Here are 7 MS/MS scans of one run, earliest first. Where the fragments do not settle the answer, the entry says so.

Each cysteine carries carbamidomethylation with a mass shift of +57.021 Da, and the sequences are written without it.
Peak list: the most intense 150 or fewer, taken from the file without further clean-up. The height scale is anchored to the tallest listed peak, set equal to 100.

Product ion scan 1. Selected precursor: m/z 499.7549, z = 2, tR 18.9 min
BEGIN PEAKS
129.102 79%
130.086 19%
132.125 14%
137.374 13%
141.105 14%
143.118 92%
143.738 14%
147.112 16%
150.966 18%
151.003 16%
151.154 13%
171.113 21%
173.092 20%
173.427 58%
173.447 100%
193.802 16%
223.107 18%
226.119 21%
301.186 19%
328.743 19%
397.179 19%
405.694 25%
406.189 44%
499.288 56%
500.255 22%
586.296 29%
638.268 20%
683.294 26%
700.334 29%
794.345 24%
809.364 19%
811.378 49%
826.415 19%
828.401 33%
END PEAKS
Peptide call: GIQNTSNHK [85%]
Peak annotations: 147.112: y1, 586.296: y5, 700.334: y6, 828.401: y7, 171.113: b2, 129.102: y1-H2O, 130.086: y1-NH3, 811.378: y7-NH3, 405.694: y7-H2O 2+, 406.189: y7-NH3 2+, 143.118: a2

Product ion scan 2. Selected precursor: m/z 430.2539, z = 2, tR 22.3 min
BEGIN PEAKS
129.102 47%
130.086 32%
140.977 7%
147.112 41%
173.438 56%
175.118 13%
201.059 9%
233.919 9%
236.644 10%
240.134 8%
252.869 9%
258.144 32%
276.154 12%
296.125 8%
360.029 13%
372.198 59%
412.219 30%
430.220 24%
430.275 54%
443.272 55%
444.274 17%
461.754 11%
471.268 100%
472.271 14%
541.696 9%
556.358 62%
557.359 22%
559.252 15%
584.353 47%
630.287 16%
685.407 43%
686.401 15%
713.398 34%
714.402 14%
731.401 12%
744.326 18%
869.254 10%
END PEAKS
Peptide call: RSQVIEK [60%]
Peak annotations: 147.112: y1, 276.154: y2, 372.198: b3, 471.268: b4, 584.353: b5, 713.398: b6, 129.102: y1-H2O, 130.086: y1-NH3, 258.144: y2-H2O, 443.272: a4, 556.358: a5, 444.274: a4 isotope, 472.271: b4 isotope, 557.359: a5 isotope, 714.402: b6 isotope

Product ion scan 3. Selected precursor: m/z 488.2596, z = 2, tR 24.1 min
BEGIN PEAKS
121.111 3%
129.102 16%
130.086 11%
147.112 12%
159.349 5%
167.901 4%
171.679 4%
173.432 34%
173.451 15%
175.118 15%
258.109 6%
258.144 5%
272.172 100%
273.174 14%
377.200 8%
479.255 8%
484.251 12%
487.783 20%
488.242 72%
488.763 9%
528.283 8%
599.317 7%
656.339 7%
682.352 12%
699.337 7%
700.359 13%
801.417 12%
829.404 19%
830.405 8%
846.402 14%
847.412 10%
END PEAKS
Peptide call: EREIATEK [75%]
Peak annotations: 147.112: y1, 377.200: y3, 528.283: b4, 599.317: b5, 700.359: b6, 829.404: b7, 129.102: y1-H2O, 130.086: y1-NH3, 258.144: y2-H2O, 682.352: b6-H2O, 479.255: parent-H2O 2+, 830.405: b7 isotope

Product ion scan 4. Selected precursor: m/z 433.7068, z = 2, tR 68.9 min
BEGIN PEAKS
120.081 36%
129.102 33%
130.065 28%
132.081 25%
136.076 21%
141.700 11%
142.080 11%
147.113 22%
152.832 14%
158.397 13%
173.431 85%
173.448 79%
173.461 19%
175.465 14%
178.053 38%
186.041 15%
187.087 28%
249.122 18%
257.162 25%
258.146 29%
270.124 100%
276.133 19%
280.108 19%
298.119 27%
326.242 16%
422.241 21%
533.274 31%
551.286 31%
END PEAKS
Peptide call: no confident match

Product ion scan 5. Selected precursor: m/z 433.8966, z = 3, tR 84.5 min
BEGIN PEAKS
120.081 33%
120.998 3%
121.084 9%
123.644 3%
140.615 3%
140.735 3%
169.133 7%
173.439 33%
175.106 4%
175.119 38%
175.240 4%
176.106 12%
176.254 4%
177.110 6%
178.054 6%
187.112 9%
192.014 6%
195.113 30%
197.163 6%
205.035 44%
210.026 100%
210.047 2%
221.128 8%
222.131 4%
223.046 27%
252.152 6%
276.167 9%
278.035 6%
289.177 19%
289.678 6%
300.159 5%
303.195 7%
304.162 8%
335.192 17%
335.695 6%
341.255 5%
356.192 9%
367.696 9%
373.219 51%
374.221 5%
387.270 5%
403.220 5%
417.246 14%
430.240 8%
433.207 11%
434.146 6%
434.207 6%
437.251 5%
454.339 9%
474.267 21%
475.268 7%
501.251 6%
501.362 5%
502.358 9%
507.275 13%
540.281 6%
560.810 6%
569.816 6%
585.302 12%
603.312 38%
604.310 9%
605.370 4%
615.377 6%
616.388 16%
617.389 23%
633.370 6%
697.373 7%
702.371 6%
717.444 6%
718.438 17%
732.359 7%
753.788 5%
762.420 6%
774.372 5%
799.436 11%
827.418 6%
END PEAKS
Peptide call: not identified

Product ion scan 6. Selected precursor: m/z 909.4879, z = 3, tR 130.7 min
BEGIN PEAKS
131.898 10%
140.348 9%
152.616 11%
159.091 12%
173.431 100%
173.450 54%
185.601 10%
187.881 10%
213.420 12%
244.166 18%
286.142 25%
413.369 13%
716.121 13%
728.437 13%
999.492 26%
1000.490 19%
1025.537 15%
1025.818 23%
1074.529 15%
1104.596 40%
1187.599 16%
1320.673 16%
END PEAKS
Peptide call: no peptide assigned

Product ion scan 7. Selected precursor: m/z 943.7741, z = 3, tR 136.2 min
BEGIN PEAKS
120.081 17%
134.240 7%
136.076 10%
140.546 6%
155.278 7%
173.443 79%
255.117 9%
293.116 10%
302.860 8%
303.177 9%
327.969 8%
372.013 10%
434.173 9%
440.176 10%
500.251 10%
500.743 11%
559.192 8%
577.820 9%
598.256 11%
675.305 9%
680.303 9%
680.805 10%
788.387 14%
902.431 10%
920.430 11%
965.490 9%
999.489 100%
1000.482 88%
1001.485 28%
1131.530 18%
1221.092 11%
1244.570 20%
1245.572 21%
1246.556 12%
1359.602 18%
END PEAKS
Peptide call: unassigned

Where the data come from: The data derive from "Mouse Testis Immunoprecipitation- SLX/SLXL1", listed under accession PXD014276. Organism: Mus musculus. Conditions of this sample: material: testis lysate; treatment: SLX/SLXL1 antibody immunoprecipitation. Proteins were cut into peptides with trypsin. Note that fragmentation was by HCD.